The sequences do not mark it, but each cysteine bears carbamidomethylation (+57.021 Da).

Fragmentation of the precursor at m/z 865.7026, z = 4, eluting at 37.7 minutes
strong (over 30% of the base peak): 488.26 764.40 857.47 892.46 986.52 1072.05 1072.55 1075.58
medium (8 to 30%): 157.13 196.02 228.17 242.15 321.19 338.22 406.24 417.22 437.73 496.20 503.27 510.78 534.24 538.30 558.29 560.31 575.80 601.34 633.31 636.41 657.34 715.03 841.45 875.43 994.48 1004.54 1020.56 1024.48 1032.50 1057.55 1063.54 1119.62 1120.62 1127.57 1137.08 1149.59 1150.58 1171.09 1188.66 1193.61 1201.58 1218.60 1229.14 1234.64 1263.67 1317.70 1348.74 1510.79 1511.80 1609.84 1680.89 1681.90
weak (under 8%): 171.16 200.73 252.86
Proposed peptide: KVQLSDSVFAIEPNNHAVYLDVKQYLANQR (0.99)
Modified residues: none
Theoretical neutral mass: 3458.7947 Da
Precursor error: -3.9 ppm
Bonds covered: 16 of 29
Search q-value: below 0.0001
Protein match: Large ribosomal subunit protein uL4 (rplD, A5FMY0)
Residues: 16-45
Residues the ladder does not order: K1-V2, Q3-V8, P13-H16, A17-V18, Y19-L20, N28-R30
Explained peaks: b2 (228.17), int(QL) (242.15), b3-H2O (338.22), y3 (417.22), y4 (488.26), y8^2 (510.78), int(PNNHA) (534.24), b10^2 (538.30), y9^2 (560.31), y5 (601.34), int(PNNHAV) (633.31), y18^3 (715.03), y6 (764.40), b8 (857.47), y7-NH3 (875.43), y7 (892.46), b9-H2O (986.52), b9 (1004.54), y8 (1020.56), b10-H2O (1057.55), y18-NH3^2 (1063.54), y18^2 (1072.05), y18^2 M+1 (1072.55), b10 (1075.58), y9 (1119.62), y9 M+1 (1120.62), y19-H2O^2 (1127.57), b21^2 (1171.09), b11 (1188.66), y10 (1234.64), b12 (1317.70), y12 (1510.79), y12 M+1 (1511.80), y14 (1680.89), y14 M+1 (1681.90)
Probable second peptide in the scan: KAFGAEIADEVSILYGGSVKPENAK (3+), giving y5 (558.29), b10 (1032.50), y11 (1149.59), b12 (1218.60)

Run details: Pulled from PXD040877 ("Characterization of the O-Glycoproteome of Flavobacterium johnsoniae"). Taxon: Flavobacterium johnsoniae UW101. The sample: strain: UW101; material: soluble fraction; extract: SDS-PAGE gel bands, trypsin digest. Proteolysis was carried out with trypsin. Measurements were performed with Orbitrap Fusion Lumos as the instrument.